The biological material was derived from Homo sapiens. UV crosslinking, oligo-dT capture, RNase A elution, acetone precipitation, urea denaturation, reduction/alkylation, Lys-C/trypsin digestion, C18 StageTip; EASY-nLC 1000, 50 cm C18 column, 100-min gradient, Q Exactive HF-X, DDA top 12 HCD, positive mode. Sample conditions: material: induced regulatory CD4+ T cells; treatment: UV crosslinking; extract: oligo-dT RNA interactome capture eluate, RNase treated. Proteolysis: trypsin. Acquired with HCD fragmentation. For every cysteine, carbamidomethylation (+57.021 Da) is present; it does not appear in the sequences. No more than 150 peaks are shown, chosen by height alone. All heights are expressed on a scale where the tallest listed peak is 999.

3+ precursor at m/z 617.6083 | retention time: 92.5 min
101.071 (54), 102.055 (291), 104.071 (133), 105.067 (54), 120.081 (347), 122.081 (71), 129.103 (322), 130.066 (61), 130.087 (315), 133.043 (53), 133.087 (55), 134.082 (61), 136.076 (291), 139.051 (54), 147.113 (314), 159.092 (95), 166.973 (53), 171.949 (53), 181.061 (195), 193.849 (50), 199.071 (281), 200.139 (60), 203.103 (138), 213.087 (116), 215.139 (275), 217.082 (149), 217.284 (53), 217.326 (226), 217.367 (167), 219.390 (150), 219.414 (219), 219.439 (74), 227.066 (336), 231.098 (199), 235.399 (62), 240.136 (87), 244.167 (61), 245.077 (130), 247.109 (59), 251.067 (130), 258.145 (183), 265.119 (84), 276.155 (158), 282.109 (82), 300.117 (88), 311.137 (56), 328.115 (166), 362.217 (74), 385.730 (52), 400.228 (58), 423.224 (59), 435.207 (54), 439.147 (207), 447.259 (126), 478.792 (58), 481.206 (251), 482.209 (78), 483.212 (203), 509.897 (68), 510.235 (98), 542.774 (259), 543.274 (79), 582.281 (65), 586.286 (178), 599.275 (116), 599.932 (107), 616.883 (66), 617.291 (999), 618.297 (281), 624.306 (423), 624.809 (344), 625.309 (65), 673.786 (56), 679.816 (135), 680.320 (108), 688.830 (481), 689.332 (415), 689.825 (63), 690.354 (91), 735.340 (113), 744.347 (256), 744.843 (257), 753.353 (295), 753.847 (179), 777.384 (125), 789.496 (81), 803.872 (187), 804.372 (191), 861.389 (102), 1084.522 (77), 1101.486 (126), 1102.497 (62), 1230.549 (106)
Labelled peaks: 102.055 -> a1 | 120.081 -> imm(F) | 129.103 -> y1-H2O | 130.066 -> y2-NH3++ | 130.087 -> y1-NH3 | 136.076 -> imm(Y) | 147.113 -> y1 | 203.103 -> internal TE-CO | 213.087 -> internal TE-H2O | 217.082 -> a2 | 227.066 -> b2-H2O | 231.098 -> internal TE | 245.077 -> b2 | 258.145 -> y2-H2O | 276.155 -> y2 | 311.137 -> internal YF | 328.115 -> b3-H2O | 423.224 -> y3 | 542.774 -> y8++ | 543.274 -> y8++ iso1 | 586.286 -> y4 | 624.306 -> y9++ | 624.809 -> y9++ iso1 | 625.309 -> y9++ iso2 | 679.816 -> y10-H2O++ | 680.320 -> y10-H2O++ iso1 | 688.830 -> y10++ | 689.332 -> y10++ iso1 | 744.347 -> y11-H2O++ | 744.843 -> y11-NH3++ | 753.353 -> y11++ | 803.872 -> y12++ | 804.372 -> y12++ iso1 | 861.389 -> y13++
Call: EDTEEYNLRDYFEK [0.99]
Modifications: none
Molecular formula: C81H115N19O31
Precursor error: +1.3 ppm
Intensity explained: 51%
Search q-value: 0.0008
Protein match: Heterogeneous nuclear ribonucleoprotein A3 (HNRNPA3, P51991)
Residues: 135-148
Neutral mass: 1849.803 Da